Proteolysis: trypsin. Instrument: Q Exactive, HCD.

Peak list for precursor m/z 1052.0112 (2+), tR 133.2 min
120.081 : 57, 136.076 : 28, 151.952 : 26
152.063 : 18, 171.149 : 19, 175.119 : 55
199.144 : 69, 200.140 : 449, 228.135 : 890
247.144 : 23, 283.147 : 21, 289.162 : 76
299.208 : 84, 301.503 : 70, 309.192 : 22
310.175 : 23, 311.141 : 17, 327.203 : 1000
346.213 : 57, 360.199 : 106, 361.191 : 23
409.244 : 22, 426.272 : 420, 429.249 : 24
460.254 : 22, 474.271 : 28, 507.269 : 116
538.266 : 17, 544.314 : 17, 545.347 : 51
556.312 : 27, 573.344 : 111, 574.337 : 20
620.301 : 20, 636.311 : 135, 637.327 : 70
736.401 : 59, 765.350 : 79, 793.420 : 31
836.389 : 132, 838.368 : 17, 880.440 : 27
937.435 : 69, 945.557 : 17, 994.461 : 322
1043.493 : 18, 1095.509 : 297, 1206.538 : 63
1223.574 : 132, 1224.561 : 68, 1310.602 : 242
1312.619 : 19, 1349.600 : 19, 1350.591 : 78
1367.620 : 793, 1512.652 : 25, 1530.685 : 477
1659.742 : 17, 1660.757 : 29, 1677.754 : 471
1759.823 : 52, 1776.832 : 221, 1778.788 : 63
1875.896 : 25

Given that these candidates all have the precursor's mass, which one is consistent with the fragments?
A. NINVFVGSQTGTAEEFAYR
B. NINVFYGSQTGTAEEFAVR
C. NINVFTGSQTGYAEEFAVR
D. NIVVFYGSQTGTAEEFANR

Best fit: D

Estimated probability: 99%
Peak annotations: imm. F (120.081), imm. Y (136.076), int. VV-CO (171.149), y1 (175.119), int. VV (199.144), a2 (200.140), b2 (228.135), int. VF (247.144), int. FY-CO (283.147), y2 (289.162), a3 (299.208), b3-H2O (309.192), b3-NH3 (310.175), int. FY (311.141), b3 (327.203), int. VVF (346.213), y3 (360.199), b4-NH3 (409.244), b4 (426.272), y4 (507.269), a5 (545.347), b5-NH3 (556.312), b5 (573.344), y5 (636.311), b6 (736.401), y6 (765.350), b7 (793.420), y7 (836.389), y8 (937.435), y9 (994.461), prec-NH3 2+ (1043.493), y10 (1095.509), y11-NH3 (1206.538), y11 (1223.574), y12 (1310.602), y13-H2O (1349.600), y13-NH3 (1350.591), y13 (1367.620), y14 (1530.685), y15-H2O (1659.742), y15-H2O M+1 (1660.757), y15 (1677.754), y16 (1776.832), y17 (1875.896)